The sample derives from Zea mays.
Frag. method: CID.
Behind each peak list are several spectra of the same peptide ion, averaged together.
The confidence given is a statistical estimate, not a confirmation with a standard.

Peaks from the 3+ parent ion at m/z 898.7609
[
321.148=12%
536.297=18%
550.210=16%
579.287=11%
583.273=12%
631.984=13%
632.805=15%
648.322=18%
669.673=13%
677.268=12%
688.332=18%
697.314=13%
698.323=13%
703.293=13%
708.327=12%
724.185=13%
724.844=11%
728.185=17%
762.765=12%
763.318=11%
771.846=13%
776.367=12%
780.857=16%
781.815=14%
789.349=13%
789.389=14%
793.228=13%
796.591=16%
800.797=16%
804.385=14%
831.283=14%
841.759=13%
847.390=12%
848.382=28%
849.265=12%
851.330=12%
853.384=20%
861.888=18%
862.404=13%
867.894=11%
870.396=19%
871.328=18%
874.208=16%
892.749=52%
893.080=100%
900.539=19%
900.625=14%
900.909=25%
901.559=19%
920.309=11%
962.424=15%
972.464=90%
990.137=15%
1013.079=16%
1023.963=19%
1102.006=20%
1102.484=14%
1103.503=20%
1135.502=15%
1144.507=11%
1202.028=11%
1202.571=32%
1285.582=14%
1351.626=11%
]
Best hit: QYSIGVHESSLTEQYPSDHEIFK - good, 90%
Modifications: none; Elemental formula: C120H176N30O41; Cleavages seen: 8 of 22; Order taken from the database: Q1-Y2, S3-I4, G5-V6, H7-S9, S10-Q14, P16-H19, I21-K23
Matched peaks: 893.080 precursor-NH3+++ | 972.464 y8 | 892.749 precursor-H2O+++ | 1102.006 y19++ | 853.384 b15-NH3++ | 1023.963 y17++ | 648.322 b6 | 861.888 b15++ | 536.297 y4 | 1135.502 y9 | 1285.582 b12-NH3 | 771.846 b14-NH3++ | 862.404 b15++ isotope | 847.390 y14++ | 1202.028 y21++ | 1144.507 b20++